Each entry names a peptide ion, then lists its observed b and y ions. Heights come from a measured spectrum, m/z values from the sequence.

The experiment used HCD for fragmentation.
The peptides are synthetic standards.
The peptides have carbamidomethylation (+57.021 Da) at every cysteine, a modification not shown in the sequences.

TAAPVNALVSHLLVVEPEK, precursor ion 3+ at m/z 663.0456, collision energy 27
[147.113, 2.0] "y1"
[173.092, 65.0] "b2"
[244.129, 27.0] "b3"
[373.208, 16.0] "y3"
[502.251, 5.0] "y4"
[532.311, 2.0] "y9^2"
[575.827, 3.0] "y10^2"
[601.319, 6.0] "y5"
[625.361, 4.0] "y11^2"
[681.903, 5.0] "y12^2"
[700.388, 7.0] "y6"
[717.422, 6.0] "y13^2"
[774.443, 26.0] "y14^2"
[813.472, 9.0] "y7"
[823.977, 12.0] "y15^2"
[872.504, 100.0] "y16^2"
[908.022, 46.0] "y17^2"
[926.556, 5.0] "y8"
[943.541, 4.0] "y18^2"
[1063.615, 2.0] "y9"
[1150.647, 6.0] "y10"
[1249.715, 4.0] "y11"
[1362.799, 1.0] "y12"

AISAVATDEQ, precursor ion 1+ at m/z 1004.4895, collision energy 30
[147.076, 50.0] "y1"
[185.128, 25.0] "b2"
[272.160, 30.6] "b3"
[276.119, 20.8] "y2"
[343.198, 100.0] "b4"
[391.146, 27.8] "y3"
[442.266, 65.3] "b5"
[492.194, 38.9] "y4"
[513.303, 31.9] "b6"
[563.231, 33.3] "y5"
[858.420, 16.7] "b9"

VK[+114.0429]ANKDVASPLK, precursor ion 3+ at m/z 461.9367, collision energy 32
[147.113, 80.0] "y1"
[260.197, 13.0] "y2"
[342.214, 19.0] "b2"
[357.250, 93.0] "y3"
[385.711, 49.0] "b6^2"
[413.251, 12.0] "b3"
[435.246, 10.0] "b7^2"
[444.282, 77.0] "y4"
[486.280, 13.0] "y9^2"
[514.280, 10.0] "b9^2"
[515.319, 100.0] "y5"
[521.798, 52.0] "y10^2"
[527.294, 10.0] "b4"
[614.387, 80.0] "y6"
[642.867, 45.0] "y11^2"
[655.389, 15.0] "b5"
[729.414, 76.0] "y7"
[770.416, 27.0] "b6"
[857.509, 13.0] "y8"
[971.552, 8.0] "y9"
[1027.553, 12.0] "b9"
[1042.589, 11.0] "y10"

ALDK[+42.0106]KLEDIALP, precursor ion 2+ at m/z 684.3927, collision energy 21
[116.071, 36.0] "y1"
[185.128, 2.0] "b2"
[229.155, 13.0] "y2"
[300.155, 2.0] "b3"
[300.192, 1.0] "y3"
[470.261, 2.0] "b4"
[478.258, 2.0] "b8^2"
[534.800, 21.0] "b9^2"
[570.319, 100.0] "b10^2"
[598.356, 1.0] "b5"
[626.861, 57.0] "b11^2"
[711.440, 2.0] "b6"
[840.483, 4.0] "b7"
[955.509, 4.0] "b8"
[1068.594, 10.0] "b9"
[1139.631, 54.0] "b10"
[1252.715, 52.0] "b11"

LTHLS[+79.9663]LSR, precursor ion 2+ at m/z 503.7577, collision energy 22
[175.119, 21.0] "y1"
[215.139, 30.0] "b2"
[352.198, 81.0] "b3"
[375.235, 5.0] "y3"
[396.692, 100.0] "y6^2"
[447.216, 32.0] "y7^2"
[465.282, 75.0] "b4"
[542.233, 38.0] "y4"
[655.317, 39.0] "y5"
[792.376, 15.0] "y6"

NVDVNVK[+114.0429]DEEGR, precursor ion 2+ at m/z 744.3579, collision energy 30
[175.119, 8.0] "y1"
[214.119, 57.0] "b2"
[232.140, 13.0] "y2"
[329.146, 70.0] "b3"
[361.183, 15.0] "y3"
[428.214, 21.0] "b4"
[490.226, 21.0] "y4"
[530.755, 11.0] "y8^2"
[542.257, 9.0] "b5"
[605.253, 37.0] "y5"
[637.802, 39.0] "y10^2"
[641.325, 13.0] "b6"
[687.336, 25.0] "y11^2"
[847.390, 75.0] "y6"
[946.459, 36.0] "y7"
[1060.502, 100.0] "y8"
[1159.570, 32.0] "y9"
[1274.597, 84.0] "y10"

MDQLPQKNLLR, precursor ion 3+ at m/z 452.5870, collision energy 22
[175.119, 1.0] "y1"
[247.075, 8.0] "b2"
[288.203, 2.0] "y2"
[322.216, 2.0] "y5^2"
[375.133, 6.0] "b3"
[401.287, 1.0] "y3"
[434.772, 22.0] "y7^2"
[491.314, 8.0] "y8^2"
[515.330, 4.0] "y4"
[555.343, 25.0] "y9^2"
[612.857, 100.0] "y10^2"
[643.425, 2.0] "y5"
[868.536, 6.0] "y7"

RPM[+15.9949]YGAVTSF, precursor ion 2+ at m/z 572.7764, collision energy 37
[166.086, 100.0] "y1"
[253.118, 72.0] "y2"
[254.161, 4.0] "b2"
[311.144, 8.0] "b5^2"
[346.663, 6.0] "b6^2"
[354.166, 3.0] "y3"
[401.197, 4.0] "b3"
[446.721, 6.0] "b8^2"
[564.260, 2.0] "b4"
[621.281, 20.0] "b5"
[692.318, 92.0] "b6"
[791.387, 43.0] "b7"
[892.435, 19.0] "b8"
[979.467, 6.0] "b9"

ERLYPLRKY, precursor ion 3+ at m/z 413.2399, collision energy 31
[182.081, 16.7] "y1"
[286.151, 47.9] "b2"
[310.176, 6.2] "y2"
[338.711, 52.1] "y5^2"
[399.235, 91.7] "b3"
[420.242, 4.2] "y6^2"
[464.772, 8.3] "b7^2"
[466.277, 27.1] "y3"
[528.819, 33.3] "b8^2"
[562.298, 64.6] "b4"
[579.361, 50.0] "y4"
[676.414, 100.0] "y5"

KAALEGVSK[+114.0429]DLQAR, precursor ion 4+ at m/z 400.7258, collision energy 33
[175.119, 25.0] "y1"
[200.139, 5.0] "b2"
[246.156, 38.0] "y2"
[257.155, 3.0] "b5^2"
[271.176, 17.0] "b3"
[311.170, 3.0] "y7^3"
[374.215, 48.0] "y3"
[384.261, 44.0] "b4"
[422.735, 7.0] "y6^2"
[466.251, 20.0] "y7^2"
[487.299, 43.0] "y4"
[513.303, 7.0] "b5"
[515.786, 2.0] "y8^2"
[570.325, 31.0] "b6"
[602.326, 100.0] "y5"
[669.393, 5.0] "b7"
[756.425, 1.0] "b8"
[844.464, 8.0] "y6"
[931.496, 17.0] "y7"